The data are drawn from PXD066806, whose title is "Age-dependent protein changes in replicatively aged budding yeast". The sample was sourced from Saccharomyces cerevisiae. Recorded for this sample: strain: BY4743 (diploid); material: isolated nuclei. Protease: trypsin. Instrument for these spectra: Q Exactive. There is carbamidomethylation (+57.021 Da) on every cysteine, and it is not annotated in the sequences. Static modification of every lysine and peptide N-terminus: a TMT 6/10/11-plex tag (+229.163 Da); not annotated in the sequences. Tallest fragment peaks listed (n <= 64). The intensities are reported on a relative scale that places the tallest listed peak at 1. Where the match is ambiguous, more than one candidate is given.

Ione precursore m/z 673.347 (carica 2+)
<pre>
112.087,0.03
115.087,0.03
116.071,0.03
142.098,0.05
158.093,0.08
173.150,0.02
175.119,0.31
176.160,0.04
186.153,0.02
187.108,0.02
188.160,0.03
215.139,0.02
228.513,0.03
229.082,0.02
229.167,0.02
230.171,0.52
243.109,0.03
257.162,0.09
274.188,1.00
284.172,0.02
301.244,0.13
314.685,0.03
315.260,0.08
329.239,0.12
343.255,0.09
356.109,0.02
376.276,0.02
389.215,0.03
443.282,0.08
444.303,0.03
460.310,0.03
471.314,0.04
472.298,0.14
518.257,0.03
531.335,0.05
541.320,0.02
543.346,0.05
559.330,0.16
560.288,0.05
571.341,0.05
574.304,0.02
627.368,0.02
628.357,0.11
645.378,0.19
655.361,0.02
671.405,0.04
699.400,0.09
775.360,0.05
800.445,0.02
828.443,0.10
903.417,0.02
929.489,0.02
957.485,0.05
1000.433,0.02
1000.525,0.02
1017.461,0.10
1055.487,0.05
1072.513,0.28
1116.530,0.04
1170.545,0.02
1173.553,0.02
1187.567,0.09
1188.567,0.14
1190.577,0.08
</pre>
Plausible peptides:
1) VNQGAEEDVR | 99%
PTMs: only the fixed ones
Calculated monoisotopic mass: 1344.6836 Da
Explained intensity: 66%
Cleavages seen: 9 of 9
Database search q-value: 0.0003
Organism: Saccharomyces cerevisiae
Neutral mass: 1344.679 Da
Order not fixed by the main ion series: none
Annotation:
112.087	Imm-R-NH3
158.093	y1-NH3
175.119	y1
230.171	cleaved tag
243.109	internal NQ
257.162	y2-NH3
274.188	y2
301.244	a1
329.239	b1
389.215	y3
443.282	b2
518.257	y4
543.346	a3
571.341	b3
628.357	b4
671.405	a5
699.400	b5
775.360	y7
800.445	a6
828.443	b6
903.417	y8
929.489	a7
957.485	b7
1000.433	y9-NH3
1017.461	y9
1055.487	b8-NH3
1072.513	b8